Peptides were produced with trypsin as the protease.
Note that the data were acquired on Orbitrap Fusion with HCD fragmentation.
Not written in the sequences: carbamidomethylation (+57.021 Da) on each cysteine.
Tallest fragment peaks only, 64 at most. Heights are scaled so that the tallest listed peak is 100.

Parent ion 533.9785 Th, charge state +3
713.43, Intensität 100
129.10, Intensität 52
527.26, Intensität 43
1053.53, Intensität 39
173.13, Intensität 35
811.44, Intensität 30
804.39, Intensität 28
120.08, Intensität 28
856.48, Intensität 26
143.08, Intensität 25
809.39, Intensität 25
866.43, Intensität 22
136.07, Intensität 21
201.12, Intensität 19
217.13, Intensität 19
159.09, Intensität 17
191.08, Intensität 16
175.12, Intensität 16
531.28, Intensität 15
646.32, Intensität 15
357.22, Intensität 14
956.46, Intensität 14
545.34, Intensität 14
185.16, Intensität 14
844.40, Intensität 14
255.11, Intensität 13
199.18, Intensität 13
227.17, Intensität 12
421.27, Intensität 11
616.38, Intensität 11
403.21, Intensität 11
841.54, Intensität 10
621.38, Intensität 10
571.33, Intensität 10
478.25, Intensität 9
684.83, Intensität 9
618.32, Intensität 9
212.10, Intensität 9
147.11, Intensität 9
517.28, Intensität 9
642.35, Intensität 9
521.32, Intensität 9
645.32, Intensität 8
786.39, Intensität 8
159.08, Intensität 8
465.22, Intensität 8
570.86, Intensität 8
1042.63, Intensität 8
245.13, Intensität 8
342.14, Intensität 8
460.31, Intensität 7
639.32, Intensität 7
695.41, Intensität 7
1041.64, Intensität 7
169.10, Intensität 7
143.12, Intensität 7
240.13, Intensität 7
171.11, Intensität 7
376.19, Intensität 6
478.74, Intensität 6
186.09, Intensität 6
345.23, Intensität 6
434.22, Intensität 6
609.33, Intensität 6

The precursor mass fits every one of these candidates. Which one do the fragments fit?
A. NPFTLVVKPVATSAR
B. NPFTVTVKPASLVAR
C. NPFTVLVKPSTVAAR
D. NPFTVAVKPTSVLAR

Answer: B
Match counts for b and y ions: 4 for A, 13 for B, 6 for C and 7 for D.

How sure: 99%
Fragment matches: y7 (713.43) | F immonium (120.08) | y1 (175.12) | y7(2+) (357.22) | y5 (545.34) | y8(2+) (421.27) | y6 (616.38) | y8 (841.54) | y12(2+) (621.38) | b2 (212.10) | y10(2+) (521.32) | y11(2+) (570.86) | b3-NH3 (342.14) | y7-H2O (695.41) | y10 (1041.64) | y3 (345.23)